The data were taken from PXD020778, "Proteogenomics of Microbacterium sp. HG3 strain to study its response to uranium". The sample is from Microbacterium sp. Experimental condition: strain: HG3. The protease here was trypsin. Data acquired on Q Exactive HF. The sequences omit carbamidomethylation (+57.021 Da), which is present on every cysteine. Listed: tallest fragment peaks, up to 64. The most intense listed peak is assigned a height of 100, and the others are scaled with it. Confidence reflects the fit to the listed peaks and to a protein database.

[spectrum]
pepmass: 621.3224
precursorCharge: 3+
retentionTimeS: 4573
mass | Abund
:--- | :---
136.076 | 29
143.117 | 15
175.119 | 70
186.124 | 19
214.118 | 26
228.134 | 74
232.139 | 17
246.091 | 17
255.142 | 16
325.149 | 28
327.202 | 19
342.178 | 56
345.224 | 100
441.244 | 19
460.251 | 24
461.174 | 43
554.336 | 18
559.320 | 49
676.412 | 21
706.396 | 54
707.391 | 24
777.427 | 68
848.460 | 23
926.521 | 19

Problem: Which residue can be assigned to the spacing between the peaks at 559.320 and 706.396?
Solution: The residue mass of phenylalanine (F) is 147.068, which matches the gap of 147.076.

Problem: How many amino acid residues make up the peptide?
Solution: 17 amino acid residues.

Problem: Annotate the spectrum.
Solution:
175.119 y1
186.124 internal NV-CO
214.118 internal NV
228.134 b2
232.139 y2
325.149 b3-NH3
327.202 internal NVL
342.178 b3
345.224 y3
441.244 b4
460.251 y4
554.336 b5
559.320 y5
706.396 y6
777.427 y7
848.460 y8

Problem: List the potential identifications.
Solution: VQNVLPSM[Oxidation]EAAFVDIGR
How sure: 0.99
Alternatives: -

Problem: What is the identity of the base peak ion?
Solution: The annotation at m/z 345.224 is y3, which stands for the last 3 residues (IGR), charge 1+.